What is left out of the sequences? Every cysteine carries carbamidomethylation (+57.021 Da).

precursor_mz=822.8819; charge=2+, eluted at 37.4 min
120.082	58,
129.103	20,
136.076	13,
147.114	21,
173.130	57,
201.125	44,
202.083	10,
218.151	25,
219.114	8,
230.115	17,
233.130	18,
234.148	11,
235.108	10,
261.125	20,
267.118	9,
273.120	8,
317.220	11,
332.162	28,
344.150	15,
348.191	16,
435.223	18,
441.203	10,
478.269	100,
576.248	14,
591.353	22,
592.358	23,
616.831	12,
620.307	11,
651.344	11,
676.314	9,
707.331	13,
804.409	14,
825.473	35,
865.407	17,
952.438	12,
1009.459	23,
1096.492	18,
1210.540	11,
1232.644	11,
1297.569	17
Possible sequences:
1. SIFSNSGSGTSNASNSK - 0.99
Modified residues: none
Mass error: +6.4 ppm
Bond coverage: 13 of 16
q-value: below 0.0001
Protein match: Uncharacterized protein (CAALFM_C110350CA, A0A1D8PEU9)
Precursor neutral mass: 1643.749 Da
Assignments:
147.114 y(1)
234.148 y(2)
620.307 y(6)
707.331 y(7)
865.407 y(9)
952.438 y(10)
1009.459 y(11)
1096.492 y(12)
201.125 b(2)
348.191 b(3)
435.223 b(4)
1210.540 b(13)
1297.569 b(14)
129.103 y(1)-H2O
173.130 a(2)
202.083 internal-SN
235.108 internal-FS
273.120 internal-SNA
120.082 Imm-F

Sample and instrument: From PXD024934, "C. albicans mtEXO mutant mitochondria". The analysed material came from Candida albicans. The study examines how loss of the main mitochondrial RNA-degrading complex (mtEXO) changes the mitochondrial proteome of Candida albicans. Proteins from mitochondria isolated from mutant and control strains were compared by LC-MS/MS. Sample details: material: isolated mitochondria; extract: FASP trypsin digest. Proteins were digested with trypsin. Recorded with HCD fragmentation (instrument: LTQ Orbitrap Elite).